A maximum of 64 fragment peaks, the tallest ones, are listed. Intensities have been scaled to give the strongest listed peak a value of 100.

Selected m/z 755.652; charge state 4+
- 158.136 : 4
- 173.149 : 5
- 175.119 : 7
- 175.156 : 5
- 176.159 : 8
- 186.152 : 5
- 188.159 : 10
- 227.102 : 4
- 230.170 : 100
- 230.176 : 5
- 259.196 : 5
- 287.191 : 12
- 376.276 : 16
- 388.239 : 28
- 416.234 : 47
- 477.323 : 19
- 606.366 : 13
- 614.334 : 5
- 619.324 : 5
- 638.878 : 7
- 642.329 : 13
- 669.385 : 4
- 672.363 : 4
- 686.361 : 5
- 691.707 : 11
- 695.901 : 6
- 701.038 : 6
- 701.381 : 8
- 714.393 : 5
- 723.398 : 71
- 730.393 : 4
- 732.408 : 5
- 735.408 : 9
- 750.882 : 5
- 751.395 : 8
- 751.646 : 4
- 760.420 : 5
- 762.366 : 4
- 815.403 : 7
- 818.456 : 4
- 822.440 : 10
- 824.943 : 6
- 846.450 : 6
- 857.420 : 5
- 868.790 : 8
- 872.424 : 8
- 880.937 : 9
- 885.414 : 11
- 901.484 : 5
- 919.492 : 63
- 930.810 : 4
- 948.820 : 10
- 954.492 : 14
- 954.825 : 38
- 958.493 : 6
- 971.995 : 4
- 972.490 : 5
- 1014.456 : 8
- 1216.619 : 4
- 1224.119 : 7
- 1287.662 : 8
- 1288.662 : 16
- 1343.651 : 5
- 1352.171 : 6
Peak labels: {"227.102": "internal EP", "230.170": "whole tag", "259.196": "a1+", "287.191": "b1+", "376.276": "y1+", "388.239": "a2+", "416.234": "b2+", "477.323": "y2+", "606.366": "y3+", "614.334": "a4+", "638.878": "y7++", "642.329": "b4+", "669.385": "y11+++", "686.361": "b8++", "695.901": "y8++", "701.038": "b12+++", "730.393": "internal NEEK[TMT6plex]", "735.408": "y4+", "750.882": "b9++", "751.395": "prec-NH3++++", "751.646": "prec-NH3++++ isotope", "760.420": "y9++", "815.403": "b10++", "822.440": "y5+", "824.943": "y10++", "857.420": "a6+", "868.790": "y16+++", "872.424": "b11++", "885.414": "b6+", "901.484": "y6-H2O+", "919.492": "y6+", "1014.456": "b7+"}
Possible peptides:
1. [TMT6plex]-GEPENEEK[TMT6plex]EENK[TMT6plex]PSEETK[TMT6plex] (99%)
Cleavages seen: 15 of 17
Residues whose order the peaks leave open: P3-E4, N5-E6

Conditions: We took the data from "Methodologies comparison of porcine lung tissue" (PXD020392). The material is from Sus scrofa domesticus. Conditions of this sample: material: lung tissue; tmt mix: control and hydrogen sulfide inhalation lung samples; fraction: fraction 4. Digested with trypsin. Instrument: Orbitrap Fusion Lumos, HCD.